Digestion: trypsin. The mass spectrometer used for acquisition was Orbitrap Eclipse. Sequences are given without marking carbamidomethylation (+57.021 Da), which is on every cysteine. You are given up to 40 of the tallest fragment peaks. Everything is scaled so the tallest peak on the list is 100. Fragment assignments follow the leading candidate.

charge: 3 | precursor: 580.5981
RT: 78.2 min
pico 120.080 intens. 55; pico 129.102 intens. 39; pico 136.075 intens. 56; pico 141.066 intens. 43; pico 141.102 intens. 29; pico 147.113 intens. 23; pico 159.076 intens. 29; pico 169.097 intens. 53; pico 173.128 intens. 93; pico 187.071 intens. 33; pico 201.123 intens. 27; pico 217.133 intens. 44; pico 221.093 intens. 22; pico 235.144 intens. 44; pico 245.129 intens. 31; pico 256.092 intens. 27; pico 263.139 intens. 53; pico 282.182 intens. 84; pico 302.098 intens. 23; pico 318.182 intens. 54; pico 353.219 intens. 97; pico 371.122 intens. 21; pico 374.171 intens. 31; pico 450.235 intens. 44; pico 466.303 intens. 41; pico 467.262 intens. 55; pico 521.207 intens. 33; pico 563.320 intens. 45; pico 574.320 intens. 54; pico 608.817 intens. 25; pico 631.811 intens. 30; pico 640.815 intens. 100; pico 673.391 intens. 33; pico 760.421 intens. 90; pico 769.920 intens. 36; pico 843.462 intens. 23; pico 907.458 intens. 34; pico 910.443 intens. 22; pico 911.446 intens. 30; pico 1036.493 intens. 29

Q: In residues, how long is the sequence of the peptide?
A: Its length is 16 residues.

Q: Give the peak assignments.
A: {"y1 +K": 147.113, "y5": 574.320, "y6 +V": 673.391, "y7 +S": 760.421, "y8 +M[+15.9949]": 907.458, "y9 +E": 1036.493, "y11²⁺ +PF": 640.815, "b2 +AD": 187.071, "b3 +D": 302.098, "y1-H2O": 129.102, "y8-CH4SO": 843.462, "y11-CH4SO²⁺": 608.817, "y11-H2O²⁺": 631.811, "b4-H2O": 371.122, "a2": 159.076, "int(PFE)": 374.171, "int(PFEM[+15.9949])": 521.207, "immonium F": 120.080}

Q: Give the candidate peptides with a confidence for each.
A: ADDSAPFEM[+15.9949]SVENALK
Conf.: confident

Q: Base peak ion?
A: The m/z 640.815 peak is y11²⁺, meaning the last 11 residues (PFEMSVENALK), charge 2+.